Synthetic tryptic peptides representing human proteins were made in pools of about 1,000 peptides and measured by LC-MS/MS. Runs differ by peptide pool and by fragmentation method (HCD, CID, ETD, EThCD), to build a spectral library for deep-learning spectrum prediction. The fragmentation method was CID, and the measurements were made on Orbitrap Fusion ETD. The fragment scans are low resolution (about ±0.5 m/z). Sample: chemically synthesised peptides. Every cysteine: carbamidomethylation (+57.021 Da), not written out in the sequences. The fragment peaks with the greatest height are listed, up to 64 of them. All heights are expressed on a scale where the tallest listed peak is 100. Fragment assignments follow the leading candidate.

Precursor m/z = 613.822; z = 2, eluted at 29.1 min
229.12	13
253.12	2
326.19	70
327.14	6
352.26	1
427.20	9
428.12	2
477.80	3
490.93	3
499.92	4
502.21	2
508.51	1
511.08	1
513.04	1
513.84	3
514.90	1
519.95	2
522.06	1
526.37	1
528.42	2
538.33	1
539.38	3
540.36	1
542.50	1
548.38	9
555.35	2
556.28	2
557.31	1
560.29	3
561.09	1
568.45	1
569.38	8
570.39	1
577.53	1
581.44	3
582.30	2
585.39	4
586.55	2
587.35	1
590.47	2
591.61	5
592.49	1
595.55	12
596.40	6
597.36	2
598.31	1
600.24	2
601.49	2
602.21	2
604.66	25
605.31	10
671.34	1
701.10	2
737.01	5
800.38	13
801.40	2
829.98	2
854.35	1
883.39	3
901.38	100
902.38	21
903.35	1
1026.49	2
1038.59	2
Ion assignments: y(2) at 229.12, y(3) at 326.19, y(9)²⁺ at 513.84, b(7) at 800.38, b(8) at 901.38, b(10)²⁺ at 548.38, b(8)-H2O at 883.39, y(4) or b(4)-NH3 at 427.20, parent-H2O²⁺ at 604.66, b(7) M+1 at 801.40, b(8) M+1 at 902.38
Top candidate: SLNERAETPPL, very high, 99%
PTMs: none
Calculated mass: 1225.6303 Da
Matched intensity: 67%
Bonds covered: 5 of 10
Observed mass: 1225.629 Da
Cleavage: one end was not made by the enzyme
Stretches of unproven order: S1-L2, N3-E7